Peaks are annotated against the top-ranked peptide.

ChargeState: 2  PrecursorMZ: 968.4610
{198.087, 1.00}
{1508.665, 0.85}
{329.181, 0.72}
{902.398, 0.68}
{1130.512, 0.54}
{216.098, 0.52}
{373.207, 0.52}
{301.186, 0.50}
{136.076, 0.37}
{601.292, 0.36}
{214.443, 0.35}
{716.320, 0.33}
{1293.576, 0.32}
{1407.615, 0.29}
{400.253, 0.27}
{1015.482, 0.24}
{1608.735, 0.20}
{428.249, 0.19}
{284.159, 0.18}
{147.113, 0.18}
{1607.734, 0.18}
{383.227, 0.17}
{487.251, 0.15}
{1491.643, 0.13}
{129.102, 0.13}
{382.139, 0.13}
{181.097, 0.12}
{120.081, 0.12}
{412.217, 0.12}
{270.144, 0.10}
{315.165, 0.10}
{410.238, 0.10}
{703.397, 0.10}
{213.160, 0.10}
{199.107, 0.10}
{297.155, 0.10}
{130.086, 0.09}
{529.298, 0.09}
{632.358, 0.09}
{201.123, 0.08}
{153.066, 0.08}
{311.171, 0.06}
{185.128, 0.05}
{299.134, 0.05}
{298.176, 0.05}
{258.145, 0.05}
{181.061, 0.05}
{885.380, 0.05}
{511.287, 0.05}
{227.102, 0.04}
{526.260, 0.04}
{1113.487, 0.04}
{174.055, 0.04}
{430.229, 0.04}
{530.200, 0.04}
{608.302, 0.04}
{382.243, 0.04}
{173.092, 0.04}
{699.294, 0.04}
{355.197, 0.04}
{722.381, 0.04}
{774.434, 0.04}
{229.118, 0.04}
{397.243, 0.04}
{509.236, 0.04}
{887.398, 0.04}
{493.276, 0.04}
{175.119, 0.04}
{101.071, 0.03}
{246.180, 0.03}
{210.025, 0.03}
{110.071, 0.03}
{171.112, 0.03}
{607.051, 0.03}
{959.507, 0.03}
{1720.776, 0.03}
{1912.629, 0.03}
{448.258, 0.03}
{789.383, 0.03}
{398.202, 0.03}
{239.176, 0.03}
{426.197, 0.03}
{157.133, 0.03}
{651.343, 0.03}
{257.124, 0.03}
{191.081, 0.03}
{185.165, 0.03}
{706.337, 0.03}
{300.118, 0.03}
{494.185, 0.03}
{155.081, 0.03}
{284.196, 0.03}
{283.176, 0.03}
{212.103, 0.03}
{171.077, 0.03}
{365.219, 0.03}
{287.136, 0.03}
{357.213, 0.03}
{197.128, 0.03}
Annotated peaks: y1 at 147.11 | y3 at 373.21 | y4 at 487.25 | y5 at 601.29 | y6 at 716.32 | y7 at 902.40 | y8 at 1015.48 | y9 at 1130.51 | y10 at 1293.58 | y11 at 1407.62 | y12 at 1508.67 | y13 at 1607.73 | b3 at 216.10 | b4 at 329.18 | b5 at 428.25 | b6 at 529.30 | y1-H2O at 129.10 | y1-NH3 at 130.09 | y2-H2O at 258.15 | y3-H2O at 355.20 | y6-NH3 at 699.29 | y7-NH3 at 885.38 | y9-NH3 at 1113.49 | y12-NH3 at 1491.64 | b3-H2O at 198.09 | b4-H2O at 311.17 | b5-H2O at 410.24 | b6-H2O at 511.29 | b8-NH3 at 789.38 | a4 at 301.19 | a5 at 400.25 | internal AL-CO at 157.13 | internal AL at 185.13 | internal LV-CO at 185.17 | internal PE-CO at 199.11 | internal VT at 201.12 | internal NP at 212.10 | internal LV at 213.16 | internal PE at 227.10 | internal DI at 229.12 | internal ALV at 284.20 | internal VTN-H2O at 297.16 | internal VTN at 315.17 | internal TNYD at 494.19 | internal WN(deam)NN at 530.20 | Y immonium at 136.08 | y13 isotope at 1608.74
Putative peptide: GSALVTNYDIWN(deam)NNPEK
ID confidence: 98%
Could also be: none
Mods: deamidation on N12
Chemical formula: C85H126N22O30
Theoretical neutral mass: 1934.9010 Da
Mass error: +3.3 ppm
Matched intensity: 77%
Stretches of unproven order: G1-A3, P15-E16

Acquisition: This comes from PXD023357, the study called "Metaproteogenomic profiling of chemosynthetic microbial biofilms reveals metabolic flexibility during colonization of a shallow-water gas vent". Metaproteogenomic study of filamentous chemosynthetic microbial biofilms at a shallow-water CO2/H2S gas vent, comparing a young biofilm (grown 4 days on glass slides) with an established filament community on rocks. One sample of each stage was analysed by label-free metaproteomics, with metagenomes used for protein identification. Conditions of this sample: organism: microbial mat metagenome (Epsilon- and Gammaproteobacteria); material: filamentous microbial biofilm; setting: shallow-water marine gas vent, about 3 m depth; extract: total protein, Laemmli buffer and urea, in-gel trypsin digest; method: label-free nanoLC-MS/MS, C18, Q Exactive HF, data-dependent acquisition. Enzymatic digestion was performed using trypsin.